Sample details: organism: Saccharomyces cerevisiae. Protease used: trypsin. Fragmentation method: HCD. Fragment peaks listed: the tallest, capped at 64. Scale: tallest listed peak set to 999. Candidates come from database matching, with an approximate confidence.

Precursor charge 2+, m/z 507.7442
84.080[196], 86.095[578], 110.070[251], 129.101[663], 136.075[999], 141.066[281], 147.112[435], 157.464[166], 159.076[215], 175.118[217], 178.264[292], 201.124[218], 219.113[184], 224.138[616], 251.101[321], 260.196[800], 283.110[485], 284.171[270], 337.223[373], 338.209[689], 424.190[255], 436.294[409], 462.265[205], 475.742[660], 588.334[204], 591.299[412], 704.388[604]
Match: M[+15.9949]YLESDLK (confidence 0.99)
Modified residues: oxidation on M1
Chemical formula: C44H71N9O16S
Calculated monoisotopic mass: 1013.4739 Da
Mass error: -0.1 ppm
Share of listed intensity explained: 57%
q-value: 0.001
Precursor neutral mass: 1013.474 Da
Assignments:
- 84.08: imm K-NH3
- 86.10: imm L/I
- 129.10: y1-H2O
- 136.08: imm Y
- 147.11: y1
- 260.20: y2
- 283.11: a2
- 424.19: b3
- 462.27: y4
- 475.74: prec-CH4SO++
- 591.30: y5
- 704.39: y6